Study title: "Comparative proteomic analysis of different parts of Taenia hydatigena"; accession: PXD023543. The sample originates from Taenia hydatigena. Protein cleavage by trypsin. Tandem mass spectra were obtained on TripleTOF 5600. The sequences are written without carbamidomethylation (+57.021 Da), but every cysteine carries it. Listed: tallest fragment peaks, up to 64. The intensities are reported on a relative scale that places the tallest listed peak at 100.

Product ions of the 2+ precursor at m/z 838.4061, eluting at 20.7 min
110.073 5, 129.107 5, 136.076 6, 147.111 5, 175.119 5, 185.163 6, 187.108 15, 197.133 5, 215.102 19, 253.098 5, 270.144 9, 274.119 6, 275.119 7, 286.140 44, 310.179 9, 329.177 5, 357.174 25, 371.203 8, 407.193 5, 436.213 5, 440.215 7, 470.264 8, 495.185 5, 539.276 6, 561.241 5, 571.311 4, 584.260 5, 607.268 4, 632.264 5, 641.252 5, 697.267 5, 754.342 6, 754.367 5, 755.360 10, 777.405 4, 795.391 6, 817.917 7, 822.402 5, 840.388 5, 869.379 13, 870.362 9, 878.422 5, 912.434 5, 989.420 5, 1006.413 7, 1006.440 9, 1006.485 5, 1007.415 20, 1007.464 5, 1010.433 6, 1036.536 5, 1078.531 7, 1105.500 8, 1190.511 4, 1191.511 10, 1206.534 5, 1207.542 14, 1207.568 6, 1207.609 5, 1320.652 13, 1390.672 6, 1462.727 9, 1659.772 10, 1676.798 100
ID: DVAALTVHDLGCNYK (very strong, 99%)
Modifications: only the fixed ones
Chemical formula: C72H114N20O24S
Calculated mass: 1674.8036 Da
Precursor error: -3.5 ppm
Intensity explained: 34%
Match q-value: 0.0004
Protein: AB hydrolase-1 domain-containing protein (TASK_LOCUS323, A0A0R3VSZ4)
Precursor neutral mass: 1674.798 Da
Matched peaks:
| m/z | ion |
|---|---|
| 110.07 | immonium H |
| 136.08 | immonium Y |
| 147.11 | y1 |
| 187.11 | a2 |
| 215.10 | b2 |
| 286.14 | b3 |
| 310.18 | y2 |
| 357.17 | b4 |
| 407.19 | y3-NH3 |
| 470.26 | b5 |
| 571.31 | b6 |
| 584.26 | y4 |
| 754.37 | y6 |
| 869.38 | y7 |
| 989.42 | y8-NH3 |
| 1006.44 | y8 |
| 1105.50 | y9 |
| 1206.53 | y10 |
| 1390.67 | y12 |